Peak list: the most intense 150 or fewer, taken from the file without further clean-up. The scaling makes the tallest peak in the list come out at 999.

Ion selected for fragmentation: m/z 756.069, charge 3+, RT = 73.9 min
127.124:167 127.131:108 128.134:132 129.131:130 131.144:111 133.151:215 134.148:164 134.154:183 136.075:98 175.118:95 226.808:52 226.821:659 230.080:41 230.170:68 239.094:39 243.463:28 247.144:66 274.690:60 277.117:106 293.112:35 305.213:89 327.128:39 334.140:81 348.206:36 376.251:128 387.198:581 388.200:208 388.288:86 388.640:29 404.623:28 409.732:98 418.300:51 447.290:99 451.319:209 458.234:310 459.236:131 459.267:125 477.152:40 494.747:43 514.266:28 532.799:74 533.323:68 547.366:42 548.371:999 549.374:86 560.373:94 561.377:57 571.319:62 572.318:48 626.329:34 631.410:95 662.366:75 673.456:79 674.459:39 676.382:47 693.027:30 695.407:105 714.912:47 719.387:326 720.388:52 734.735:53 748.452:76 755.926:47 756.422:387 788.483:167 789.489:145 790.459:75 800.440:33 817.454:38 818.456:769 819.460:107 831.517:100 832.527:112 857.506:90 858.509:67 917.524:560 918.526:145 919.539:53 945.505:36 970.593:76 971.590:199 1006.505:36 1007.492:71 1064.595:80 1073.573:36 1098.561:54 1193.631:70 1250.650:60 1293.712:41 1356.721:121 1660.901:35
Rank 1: [TMTpro]-IDEGVVFEGASYM[Oxidation]PK[TMTpro] (0.99)
Theoretical neutral mass: 2265.1848 Da
Share of listed intensity explained: 51%
Bonds covered: 13 of 14
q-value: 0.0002
From protein: Cell shape determination protein CcmA (Bd3904, Q6MGM1)
Location: 106-120
Species: Bdellovibrio bacteriovorus
Measured neutral mass: 2265.185 Da
What each peak is: 451.319: y1, 548.371: y2, 274.690: y2++, 695.407: y3, 348.206: y3++, 945.505: y5, 1073.573: y7, 418.300: b1, 533.323: b2, 662.366: b3, 719.387: b4, 818.456: b5, 917.524: b6, 1064.595: b7, 1193.631: b8, 1250.650: b9, 631.410: y3-CH4SO, 800.440: b5-H2O, 790.459: a5, 734.735: parent-CH4SO+++, 247.144: int. VF, 277.117: int. FE, 334.140: int. FEG, 136.075: imm Y, 305.213: intact tag, 127.124: tag reporter, 127.131: tag reporter, 128.134: tag reporter, 129.131: tag reporter, 131.144: tag reporter, 133.151: tag reporter, 134.148: tag reporter, 134.154: tag reporter, 549.374: y2 iso1, 720.388: b4 iso1, 819.460: b5 iso1, 918.526: b6 iso1

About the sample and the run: The sample comes from Bdellovibrio bacteriovorus HD100. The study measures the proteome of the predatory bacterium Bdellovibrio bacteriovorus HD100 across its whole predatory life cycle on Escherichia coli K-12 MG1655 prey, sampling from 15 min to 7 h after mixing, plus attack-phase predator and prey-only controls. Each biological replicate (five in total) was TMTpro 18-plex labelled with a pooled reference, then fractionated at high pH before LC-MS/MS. Protease for the digest: trypsin. The peptides were measured on Orbitrap Fusion Lumos.